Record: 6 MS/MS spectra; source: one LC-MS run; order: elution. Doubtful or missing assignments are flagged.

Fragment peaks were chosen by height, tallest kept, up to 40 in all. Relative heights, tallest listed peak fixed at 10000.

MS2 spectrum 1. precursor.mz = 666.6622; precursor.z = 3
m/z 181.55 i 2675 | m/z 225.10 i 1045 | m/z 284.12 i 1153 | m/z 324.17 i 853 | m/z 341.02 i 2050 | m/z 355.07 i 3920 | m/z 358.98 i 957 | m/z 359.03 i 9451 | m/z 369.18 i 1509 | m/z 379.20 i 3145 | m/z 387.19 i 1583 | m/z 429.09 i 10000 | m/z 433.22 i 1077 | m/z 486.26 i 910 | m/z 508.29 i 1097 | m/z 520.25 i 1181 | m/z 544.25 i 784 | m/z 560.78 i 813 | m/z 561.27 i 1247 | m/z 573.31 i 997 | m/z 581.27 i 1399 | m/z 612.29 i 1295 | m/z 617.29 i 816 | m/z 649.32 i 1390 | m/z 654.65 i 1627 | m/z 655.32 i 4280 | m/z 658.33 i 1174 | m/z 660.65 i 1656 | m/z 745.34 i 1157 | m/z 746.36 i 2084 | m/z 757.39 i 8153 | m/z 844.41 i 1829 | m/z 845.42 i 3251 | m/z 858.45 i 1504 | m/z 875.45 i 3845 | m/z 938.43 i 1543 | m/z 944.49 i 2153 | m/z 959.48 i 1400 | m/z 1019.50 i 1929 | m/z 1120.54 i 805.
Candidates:
  SHVLAM(ox)PGETTTPVQGSNR, firm
Peak assignments: 757.39: y7, 655.32: b6, 379.20: y7²⁺, 660.65: parent-H2O³⁺, 938.43: b9, 858.45: y8, 959.48: y9, 612.29: b12-H2O²⁺, 561.27: y5, 520.25: b10²⁺, 284.12: int PGE, 508.29: b5, 433.22: y4, 225.10: b2, 324.17: b3, 544.25: y5-NH3
Probably co-isolated: DASLVVTTSGDHK, charge 2, m/z 665.34; its peaks: 387.19: b4, 486.26: b5, 745.34: y7, 844.41: y8

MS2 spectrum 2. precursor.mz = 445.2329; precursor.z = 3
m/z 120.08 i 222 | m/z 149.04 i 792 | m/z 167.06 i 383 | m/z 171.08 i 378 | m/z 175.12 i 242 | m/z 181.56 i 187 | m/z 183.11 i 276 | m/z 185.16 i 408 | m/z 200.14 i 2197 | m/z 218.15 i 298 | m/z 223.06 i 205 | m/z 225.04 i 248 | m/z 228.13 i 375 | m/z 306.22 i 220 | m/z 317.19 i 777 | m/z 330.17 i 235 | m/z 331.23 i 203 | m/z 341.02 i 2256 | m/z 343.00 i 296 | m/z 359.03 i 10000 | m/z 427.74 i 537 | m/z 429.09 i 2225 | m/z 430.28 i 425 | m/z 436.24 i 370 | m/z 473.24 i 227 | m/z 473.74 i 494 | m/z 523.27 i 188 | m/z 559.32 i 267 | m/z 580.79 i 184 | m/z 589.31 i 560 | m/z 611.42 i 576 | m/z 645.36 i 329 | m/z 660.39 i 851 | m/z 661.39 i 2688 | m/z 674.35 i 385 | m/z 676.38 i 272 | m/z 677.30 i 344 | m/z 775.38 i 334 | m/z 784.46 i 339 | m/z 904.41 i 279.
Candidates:
  RPTSFADELAAR, good
Peak assignments: 317.19: y3, 589.31: b5, 430.28: y4, 674.35: y6, 775.38: b7, 904.41: b8, 559.32: y5, 175.12: y1, 120.08: imm. F, 580.79: y11-NH3²⁺

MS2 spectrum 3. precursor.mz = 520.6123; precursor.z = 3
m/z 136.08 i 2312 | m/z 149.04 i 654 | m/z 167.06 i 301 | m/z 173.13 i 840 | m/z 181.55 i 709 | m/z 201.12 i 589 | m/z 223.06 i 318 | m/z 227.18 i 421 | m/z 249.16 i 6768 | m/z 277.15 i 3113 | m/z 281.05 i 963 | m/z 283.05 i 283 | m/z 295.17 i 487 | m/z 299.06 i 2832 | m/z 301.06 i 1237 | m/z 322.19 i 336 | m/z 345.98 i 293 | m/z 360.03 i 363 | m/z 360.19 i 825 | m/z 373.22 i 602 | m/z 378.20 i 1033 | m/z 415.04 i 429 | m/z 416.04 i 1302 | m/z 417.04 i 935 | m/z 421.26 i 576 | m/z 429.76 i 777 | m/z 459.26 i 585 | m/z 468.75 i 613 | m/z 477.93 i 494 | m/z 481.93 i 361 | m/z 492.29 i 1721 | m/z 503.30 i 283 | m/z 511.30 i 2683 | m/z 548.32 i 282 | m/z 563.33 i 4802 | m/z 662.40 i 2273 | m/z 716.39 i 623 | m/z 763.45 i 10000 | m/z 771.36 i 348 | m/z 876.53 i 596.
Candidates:
  EGDREAIVAALLM(ox)R, tentative
Peak assignments: 771.36: b7, 548.32: y4
Probably co-isolated: YLTVAAVFR, charge 2, m/z 520.30; its peaks: 277.15: b2, 322.19: y2, 378.20: b3, 421.26: y3, 492.29: y4, 563.33: y5, 662.40: y6, 763.45: y7, 876.53: y8

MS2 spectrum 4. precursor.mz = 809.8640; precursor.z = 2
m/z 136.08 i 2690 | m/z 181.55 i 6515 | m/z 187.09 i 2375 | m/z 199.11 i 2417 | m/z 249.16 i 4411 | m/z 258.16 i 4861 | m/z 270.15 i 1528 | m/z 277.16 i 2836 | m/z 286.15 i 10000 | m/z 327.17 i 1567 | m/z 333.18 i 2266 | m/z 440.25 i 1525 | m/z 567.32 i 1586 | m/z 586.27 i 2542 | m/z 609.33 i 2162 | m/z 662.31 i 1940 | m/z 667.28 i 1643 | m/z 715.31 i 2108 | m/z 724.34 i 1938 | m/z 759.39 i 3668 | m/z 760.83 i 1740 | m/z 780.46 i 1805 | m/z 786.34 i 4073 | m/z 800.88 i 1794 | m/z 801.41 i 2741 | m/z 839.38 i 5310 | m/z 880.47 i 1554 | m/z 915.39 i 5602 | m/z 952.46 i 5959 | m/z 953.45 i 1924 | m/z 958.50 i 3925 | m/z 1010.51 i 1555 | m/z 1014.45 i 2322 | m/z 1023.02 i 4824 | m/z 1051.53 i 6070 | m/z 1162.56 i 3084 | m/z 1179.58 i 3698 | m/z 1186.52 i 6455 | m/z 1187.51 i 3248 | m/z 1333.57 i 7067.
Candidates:
  VWFGDVEAETM(ox)YR, firm
Peak assignments: 286.15: b2, 1333.57: y11, 1186.52: y10, 915.39: y7, 258.16: a2, 786.34: y6, 136.08: imm. Y, 586.27: y4, 1014.45: y8, 715.31: y5, 667.28: y11²⁺

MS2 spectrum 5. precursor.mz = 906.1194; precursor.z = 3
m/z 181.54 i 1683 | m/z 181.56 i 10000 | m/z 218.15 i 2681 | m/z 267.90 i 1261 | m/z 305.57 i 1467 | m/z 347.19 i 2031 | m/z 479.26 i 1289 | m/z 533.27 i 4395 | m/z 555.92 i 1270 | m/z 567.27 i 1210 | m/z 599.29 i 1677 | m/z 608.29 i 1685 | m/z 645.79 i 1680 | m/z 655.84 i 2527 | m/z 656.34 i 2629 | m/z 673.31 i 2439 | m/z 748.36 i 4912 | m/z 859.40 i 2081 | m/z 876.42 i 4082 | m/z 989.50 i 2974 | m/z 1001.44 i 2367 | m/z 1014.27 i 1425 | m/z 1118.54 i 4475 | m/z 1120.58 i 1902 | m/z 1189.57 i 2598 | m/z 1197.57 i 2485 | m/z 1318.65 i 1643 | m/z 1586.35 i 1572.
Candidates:
  VSTDQAAAEQLTLAQAELQSQWEAK, good
Peak assignments: 748.36: y6, 1118.54: y9, 533.27: y4, 876.42: y7, 989.50: y8, 218.15: y2, 1189.57: y10, 1197.57: b12-H2O, 673.31: b7, 1001.44: b10, 859.40: y7-NH3, 347.19: y3

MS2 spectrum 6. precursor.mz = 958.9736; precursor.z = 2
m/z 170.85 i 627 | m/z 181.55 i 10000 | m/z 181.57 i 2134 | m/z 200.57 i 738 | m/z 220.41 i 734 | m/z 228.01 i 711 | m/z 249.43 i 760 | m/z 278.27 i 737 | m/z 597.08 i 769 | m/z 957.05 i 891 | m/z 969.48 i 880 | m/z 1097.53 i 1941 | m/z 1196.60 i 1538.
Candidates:
  YEDTLVVQDFGNIFTR, tentative
Peak assignments: 1097.53: y9, 1196.60: y10, 969.48: y8

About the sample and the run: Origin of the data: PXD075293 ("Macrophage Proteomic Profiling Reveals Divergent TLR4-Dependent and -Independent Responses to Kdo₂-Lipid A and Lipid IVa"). The biological material was derived from Mus musculus. Immortalized mouse bone-marrow-derived macrophages were stimulated with hexa-acylated Kdo2-lipid A or tetra-acylated lipid IVa extracellularly, by transfection, or by Pam3CSK4 priming followed by transfection (non-canonical inflammasome stimulation), and profiled by label-free proteomics. These runs are a pilot comparing acyloxyacyl hydrolase (AOAH) knockout and wild-type macrophages under double stimulation with Kdo2-lipid A. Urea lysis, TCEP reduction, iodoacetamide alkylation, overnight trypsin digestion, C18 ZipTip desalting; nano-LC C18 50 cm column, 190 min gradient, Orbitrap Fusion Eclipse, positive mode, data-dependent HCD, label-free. Digest: trypsin. The spectra were recorded with HCD fragmentation.